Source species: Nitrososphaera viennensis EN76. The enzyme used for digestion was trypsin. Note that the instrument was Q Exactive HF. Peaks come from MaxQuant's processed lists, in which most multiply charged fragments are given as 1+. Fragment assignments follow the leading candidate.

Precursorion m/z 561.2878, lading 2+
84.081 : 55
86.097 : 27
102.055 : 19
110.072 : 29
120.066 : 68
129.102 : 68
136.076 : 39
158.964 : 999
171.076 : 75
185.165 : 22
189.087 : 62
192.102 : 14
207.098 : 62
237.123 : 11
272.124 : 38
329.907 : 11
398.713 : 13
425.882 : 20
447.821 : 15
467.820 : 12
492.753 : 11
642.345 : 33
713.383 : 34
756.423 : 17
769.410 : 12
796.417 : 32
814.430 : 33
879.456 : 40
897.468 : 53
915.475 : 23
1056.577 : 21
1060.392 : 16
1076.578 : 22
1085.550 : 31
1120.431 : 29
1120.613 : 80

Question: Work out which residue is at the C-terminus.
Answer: It is threonine (T).

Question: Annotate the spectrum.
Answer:
mz,ion
120.066,y1
207.098,y2
642.345,b6
713.383,b7
814.430,b8
915.475,b9
102.055,y1-H2O
189.087,y2-H2O
796.417,b8-H2O
398.713,b8-H2O(2+)
897.468,b9-H2O
492.753,b10-H2O(2+)
272.124,int AEA
84.081,imm K-NH3
86.097,imm L/I

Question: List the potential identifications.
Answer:
#1 KLAEAEATTST - near certain, 99%

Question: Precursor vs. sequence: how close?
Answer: Calculated m/z 561.2879 implies an error of -0.1 ppm.

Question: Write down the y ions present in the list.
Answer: y1 and y2.

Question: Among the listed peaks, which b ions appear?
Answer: b6, b7, b8 and b9.

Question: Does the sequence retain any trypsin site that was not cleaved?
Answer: 1 skipped, after K1.